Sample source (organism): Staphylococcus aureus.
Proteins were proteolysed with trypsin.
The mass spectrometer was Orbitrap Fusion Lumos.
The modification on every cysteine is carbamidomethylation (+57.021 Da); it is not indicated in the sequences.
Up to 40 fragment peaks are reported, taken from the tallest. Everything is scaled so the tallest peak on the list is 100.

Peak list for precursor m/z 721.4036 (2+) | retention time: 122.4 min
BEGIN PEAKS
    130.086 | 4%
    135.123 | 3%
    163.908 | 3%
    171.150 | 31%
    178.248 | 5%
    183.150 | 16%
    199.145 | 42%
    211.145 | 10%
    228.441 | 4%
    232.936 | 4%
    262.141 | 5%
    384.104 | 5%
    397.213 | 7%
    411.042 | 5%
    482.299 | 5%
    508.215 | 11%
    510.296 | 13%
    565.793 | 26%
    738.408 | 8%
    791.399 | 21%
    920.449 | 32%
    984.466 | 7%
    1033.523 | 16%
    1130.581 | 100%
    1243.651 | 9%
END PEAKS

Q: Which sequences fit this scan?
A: VVLPLEGLIDMDK, probability 0.99

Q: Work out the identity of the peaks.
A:
- 262.141: y2 +DK
- 508.215: y4 +DM
- 791.399: y7 +GLI
- 920.449: y8 +E
- 1033.523: y9 +L
- 1130.581: y10 +P
- 565.793: y10^2
- 199.145: b2 +VV
- 130.086: y1-17
- 171.150: a2
- 183.150: internal LP-28
- 211.145: internal LP
- 397.213: internal PLEG
- 510.296: internal PLEGL

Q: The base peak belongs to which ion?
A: m/z 1130.581: y10, the last 10 residues (PLEGLIDMDK), charge 1+.